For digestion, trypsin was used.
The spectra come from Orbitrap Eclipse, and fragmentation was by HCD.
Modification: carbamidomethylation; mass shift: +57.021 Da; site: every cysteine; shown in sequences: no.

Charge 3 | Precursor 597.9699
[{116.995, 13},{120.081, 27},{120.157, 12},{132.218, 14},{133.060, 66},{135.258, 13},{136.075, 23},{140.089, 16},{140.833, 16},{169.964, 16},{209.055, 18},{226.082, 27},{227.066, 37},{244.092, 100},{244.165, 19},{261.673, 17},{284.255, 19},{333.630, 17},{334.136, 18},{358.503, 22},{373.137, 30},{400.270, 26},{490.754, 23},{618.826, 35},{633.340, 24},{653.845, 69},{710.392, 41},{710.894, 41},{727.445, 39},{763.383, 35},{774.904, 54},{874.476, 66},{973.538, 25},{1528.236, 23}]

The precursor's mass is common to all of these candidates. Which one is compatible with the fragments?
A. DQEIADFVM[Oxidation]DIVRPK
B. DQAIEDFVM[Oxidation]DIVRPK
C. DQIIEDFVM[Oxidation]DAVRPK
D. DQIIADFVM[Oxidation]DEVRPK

The answer is A. The b and y ion matches total 10 for A, 7 for B, 4 for C and 4 for D.

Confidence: 0.99
Fragment matches:
Imm-F	120.08
b2-H2O	226.08
b2-NH3	227.07
b2	244.09
y2	244.17
b3	373.14
y3	400.27
y11^2+	653.85
y12^2+	710.39
y12^2+ isotope	710.89
y6	727.45
y13^2+	774.90
y7	874.48
y8	973.54